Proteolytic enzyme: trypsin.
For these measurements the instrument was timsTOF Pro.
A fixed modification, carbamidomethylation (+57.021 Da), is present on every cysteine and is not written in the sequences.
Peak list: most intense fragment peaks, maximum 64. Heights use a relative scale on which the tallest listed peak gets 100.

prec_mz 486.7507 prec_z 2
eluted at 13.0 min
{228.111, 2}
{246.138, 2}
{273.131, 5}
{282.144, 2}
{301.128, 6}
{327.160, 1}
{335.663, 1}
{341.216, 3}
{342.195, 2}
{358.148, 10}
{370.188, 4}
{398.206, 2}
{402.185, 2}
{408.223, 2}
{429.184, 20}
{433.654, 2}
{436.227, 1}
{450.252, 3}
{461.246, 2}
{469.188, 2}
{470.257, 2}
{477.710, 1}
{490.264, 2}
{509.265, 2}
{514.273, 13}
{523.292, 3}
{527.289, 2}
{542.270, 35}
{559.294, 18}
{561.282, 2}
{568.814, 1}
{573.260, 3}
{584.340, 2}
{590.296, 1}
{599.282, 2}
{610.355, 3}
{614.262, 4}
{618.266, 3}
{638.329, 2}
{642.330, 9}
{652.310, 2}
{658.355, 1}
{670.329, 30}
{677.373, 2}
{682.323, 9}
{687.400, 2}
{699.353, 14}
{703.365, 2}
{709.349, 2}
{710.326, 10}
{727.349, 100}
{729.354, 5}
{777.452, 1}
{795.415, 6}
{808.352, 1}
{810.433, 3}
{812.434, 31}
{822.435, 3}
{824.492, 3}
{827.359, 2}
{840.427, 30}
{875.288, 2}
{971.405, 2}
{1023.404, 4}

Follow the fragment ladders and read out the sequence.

The uncharged mass of the precursor at m/z 486.7507 (2+) is 971.487 Da.

Here is the b series, read from the N-terminus and starting from a proton (1.007):
b2 301.128: +300.121 = perhaps H + Y, or N + W (order unknown)
b3 358.148: +57.020 = G
b4 429.184: +71.036 = A
b5 542.270: +113.086 = L/I
b6 670.329: +128.059 = Q
b7 727.349: +57.020 = G
b8 840.427: +113.078 = L/I
Last b -> MH+ - H2O (whole peptide): 114.06 = N

These singly charged ions give only part of the sequence: [gap 300.121]GALQGLN. Any L could be I.

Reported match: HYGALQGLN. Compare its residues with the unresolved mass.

Gap 300.121 -> HY (300.122)
Its calculated mass is 971.482 Da, and the precursor gives 971.487.

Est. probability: 0.90
Peak labels: b2 (301.128), b3 (358.148), b4 (429.184), b5 (542.270), b6 (670.329), b6^2 (335.663), b7 (727.349), b8 (840.427), y5-NH3 (527.289), b6-H2O (652.310), b6-NH3^2 (327.160), b7-H2O (709.349), b7-NH3 (710.326), b8-H2O (822.435), a2 (273.131), a5 (514.273), a6 (642.330), a7 (699.353), a8 (812.434)